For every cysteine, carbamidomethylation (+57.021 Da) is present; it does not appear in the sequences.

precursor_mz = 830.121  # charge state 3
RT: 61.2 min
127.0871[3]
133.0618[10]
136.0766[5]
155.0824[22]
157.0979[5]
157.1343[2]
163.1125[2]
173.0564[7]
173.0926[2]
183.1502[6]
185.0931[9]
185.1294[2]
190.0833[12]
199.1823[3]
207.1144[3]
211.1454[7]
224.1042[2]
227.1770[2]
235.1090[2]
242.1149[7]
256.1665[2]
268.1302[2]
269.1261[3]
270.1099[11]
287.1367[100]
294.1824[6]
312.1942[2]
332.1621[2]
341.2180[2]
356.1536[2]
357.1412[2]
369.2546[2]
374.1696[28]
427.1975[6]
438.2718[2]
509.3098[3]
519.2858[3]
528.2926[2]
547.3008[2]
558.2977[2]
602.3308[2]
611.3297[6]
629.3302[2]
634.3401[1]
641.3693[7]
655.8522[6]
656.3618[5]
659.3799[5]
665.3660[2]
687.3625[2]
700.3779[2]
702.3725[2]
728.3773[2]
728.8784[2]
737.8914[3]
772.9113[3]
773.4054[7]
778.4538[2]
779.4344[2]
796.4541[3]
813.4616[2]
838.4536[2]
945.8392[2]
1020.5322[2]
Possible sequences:
1. AYPLTLGSNIGTTTTAILAALASPGN, high
Modified residues: none
Calculated mass: 2487.3221 Da
Backbone bonds with an ion: 9 of 25
Measured neutral mass: 2487.341 Da
Marked peaks: 127.0871 [internal PG-CO], 133.0618 [y1], 136.0766 [immonium Y], 155.0824 [internal PG], 157.0979 [internal SP-CO], 157.1343 [internal AI-CO], 173.0564 [y2-NH3], 173.0926 [internal TA], 183.1502 [internal PL-CO], 185.0931 [internal SP], 185.1294 [internal AI], 190.0833 [y2], 199.1823 [internal IL-CO], 207.1144 [a2], 211.1454 [internal PL], 224.1042 [internal SPG-H2O], 227.1770 [internal IL], 235.1090 [b2], 242.1149 [internal SPG], 256.1665 [internal LAA], 269.1261 [y3-H2O], 270.1099 [y3-NH3], 287.1367 [y3], 294.1824 [internal PLT-H2O], 312.1942 [internal PLT], 332.1621 [b3], 357.1412 [y4-NH3], 369.2546 [internal AILA], 374.1696 [y4], 427.1975 [y5-H2O], 558.2977 [y6], 629.3302 [y7], 641.3693 [b6-H2O], 659.3799 [b6]

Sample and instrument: Sample origin: Homo sapiens. Ions fragmented via HCD.